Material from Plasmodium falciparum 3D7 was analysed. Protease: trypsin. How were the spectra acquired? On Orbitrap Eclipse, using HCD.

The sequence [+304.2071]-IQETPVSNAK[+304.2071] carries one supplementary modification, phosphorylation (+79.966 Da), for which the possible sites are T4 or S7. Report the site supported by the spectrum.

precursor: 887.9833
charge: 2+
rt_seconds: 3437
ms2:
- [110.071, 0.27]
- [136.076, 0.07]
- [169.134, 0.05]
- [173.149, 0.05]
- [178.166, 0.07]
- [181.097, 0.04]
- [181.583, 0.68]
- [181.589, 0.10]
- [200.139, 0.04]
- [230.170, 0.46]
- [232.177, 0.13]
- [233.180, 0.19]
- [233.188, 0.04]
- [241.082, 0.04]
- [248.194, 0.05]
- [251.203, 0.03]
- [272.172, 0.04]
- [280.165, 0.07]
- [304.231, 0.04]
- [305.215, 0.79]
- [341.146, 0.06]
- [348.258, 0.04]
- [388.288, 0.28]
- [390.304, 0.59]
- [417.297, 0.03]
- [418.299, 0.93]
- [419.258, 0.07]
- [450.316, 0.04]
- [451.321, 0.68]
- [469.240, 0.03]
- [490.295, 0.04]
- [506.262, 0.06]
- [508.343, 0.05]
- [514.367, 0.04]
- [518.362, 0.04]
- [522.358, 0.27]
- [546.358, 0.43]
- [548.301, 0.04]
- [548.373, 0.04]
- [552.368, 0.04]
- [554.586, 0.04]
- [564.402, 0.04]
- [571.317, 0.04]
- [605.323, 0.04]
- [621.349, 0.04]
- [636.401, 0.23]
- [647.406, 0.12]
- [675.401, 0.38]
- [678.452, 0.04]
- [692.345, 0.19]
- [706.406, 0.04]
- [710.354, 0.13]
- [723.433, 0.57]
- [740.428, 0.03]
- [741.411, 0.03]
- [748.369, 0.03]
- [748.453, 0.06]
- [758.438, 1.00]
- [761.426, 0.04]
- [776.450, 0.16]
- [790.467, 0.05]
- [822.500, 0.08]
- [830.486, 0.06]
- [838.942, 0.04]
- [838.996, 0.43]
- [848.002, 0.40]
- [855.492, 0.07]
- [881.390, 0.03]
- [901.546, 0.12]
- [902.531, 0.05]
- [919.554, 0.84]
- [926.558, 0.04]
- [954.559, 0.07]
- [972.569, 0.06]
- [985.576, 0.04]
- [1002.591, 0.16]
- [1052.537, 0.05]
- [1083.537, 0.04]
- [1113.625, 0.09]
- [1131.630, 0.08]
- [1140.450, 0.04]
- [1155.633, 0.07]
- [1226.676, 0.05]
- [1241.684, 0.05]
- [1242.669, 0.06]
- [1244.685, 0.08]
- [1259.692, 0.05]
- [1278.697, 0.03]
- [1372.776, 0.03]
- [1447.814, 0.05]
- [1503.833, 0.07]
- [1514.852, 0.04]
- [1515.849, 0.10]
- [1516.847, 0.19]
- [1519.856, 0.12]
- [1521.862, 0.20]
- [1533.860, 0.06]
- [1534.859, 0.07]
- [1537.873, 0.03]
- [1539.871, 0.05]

Localized to T4: [+304.2071]-IQET[+79.9663]PVSNAK[+304.2071]. The signal assigned to y4 at 723.433, y5 at 822.500 and y6 at 919.554 is compatible with T4 and not with S7.

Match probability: 0.99
Peak assignments:
305.215 tag ion
390.304 a1
418.299 b1
451.321 y1
469.240 internal PVSNA
518.362 a2
522.358 y2
546.358 b2
636.401 y3
647.406 a3
675.401 b3
706.406 y4-NH3
723.433 y4
758.438 b4-H3PO4
822.500 y5
838.996 parent-H3PO4++
855.492 b5-H3PO4
901.546 y6-H2O
902.531 y6-NH3
919.554 y6
954.559 b6-H3PO4
1002.591 y7-H3PO4
1052.537 b6
1083.537 y7-NH3
1131.630 y8-H3PO4
1155.633 b8-H3PO4
1226.676 b9-H3PO4
1259.692 y9-H3PO4